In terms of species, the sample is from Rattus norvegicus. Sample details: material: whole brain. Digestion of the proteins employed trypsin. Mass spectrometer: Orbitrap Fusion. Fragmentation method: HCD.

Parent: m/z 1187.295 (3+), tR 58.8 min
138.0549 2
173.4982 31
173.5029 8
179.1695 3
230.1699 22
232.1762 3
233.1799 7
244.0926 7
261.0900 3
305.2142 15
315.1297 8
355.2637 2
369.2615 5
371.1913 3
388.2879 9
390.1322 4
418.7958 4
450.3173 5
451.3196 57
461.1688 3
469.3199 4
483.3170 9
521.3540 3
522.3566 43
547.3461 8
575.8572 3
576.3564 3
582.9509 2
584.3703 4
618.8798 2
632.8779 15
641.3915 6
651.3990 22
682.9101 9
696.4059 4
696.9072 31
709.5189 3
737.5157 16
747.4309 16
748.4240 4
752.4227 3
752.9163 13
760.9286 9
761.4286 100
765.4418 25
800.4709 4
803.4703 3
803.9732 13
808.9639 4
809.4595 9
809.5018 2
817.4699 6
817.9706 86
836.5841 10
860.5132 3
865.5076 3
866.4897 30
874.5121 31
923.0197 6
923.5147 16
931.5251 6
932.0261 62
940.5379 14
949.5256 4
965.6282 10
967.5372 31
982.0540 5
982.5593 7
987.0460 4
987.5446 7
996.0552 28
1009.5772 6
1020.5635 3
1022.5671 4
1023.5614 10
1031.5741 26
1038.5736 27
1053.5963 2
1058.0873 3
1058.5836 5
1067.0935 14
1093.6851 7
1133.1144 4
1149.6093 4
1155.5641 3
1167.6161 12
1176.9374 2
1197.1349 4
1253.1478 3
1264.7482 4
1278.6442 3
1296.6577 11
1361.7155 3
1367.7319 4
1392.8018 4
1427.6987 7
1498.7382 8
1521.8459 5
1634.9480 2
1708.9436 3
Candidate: [+304.2071]-K[+304.2071]VEQGNQELLDQAAMEEATTNEAK[+304.2071]
Posterior probability: 0.99
Chemical formula: C132[13C]21H254N34[15N]6O53S; Calculated mass: 3558.8657 Da; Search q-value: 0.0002; Observed mass: 3558.863 Da; Order not fixed by the main ion series: none
Annotated peaks:
244.0926  internal-DQ
261.0900  internal-ME
305.2142  intact tag
315.1297  internal-EQG
369.2615  b1^2+
371.1913  internal-QEL
390.1322  internal-MEE
418.7958  b2^2+
451.3196  y1
461.1688  internal-AMEE
483.3170  b3^2+
522.3566  y2
547.3461  b4^2+
575.8572  b5^2+
576.3564  b5^2+ isotope
632.8779  b6^2+
651.3990  y3
696.9072  b7^2+
709.5189  a1
737.5157  b1
747.4309  y4-H2O
752.4227  b8-H2O^2+
752.9163  b8-NH3^2+
761.4286  b8^2+
765.4418  y4
808.9639  b9-H2O^2+
809.4595  b9-NH3^2+
817.9706  b9^2+
836.5841  b2
865.5076  b10-H2O^2+
866.4897  y5
874.5121  b10^2+
923.0197  b11-H2O^2+
923.5147  b11-NH3^2+
932.0261  b11^2+
949.5256  y6-H2O
965.6282  b3
967.5372  y6
987.0460  b12-H2O^2+
987.5446  b12-NH3^2+
996.0552  b12^2+
1020.5635  y7-H2O
1022.5671  b13-H2O^2+
1031.5741  b13^2+
1038.5736  y7
1058.0873  b14-H2O^2+
1058.5836  b14-NH3^2+
1067.0935  b14^2+
1093.6851  b4
1149.6093  y8-H2O
1167.6161  y8
1197.1349  b16^2+
1253.1478  b17-NH3^2+
1264.7482  b6
1278.6442  y9-H2O
1296.6577  y9
1392.8018  b7
1427.6987  y10
1498.7382  y11
1521.8459  b8
1634.9480  b9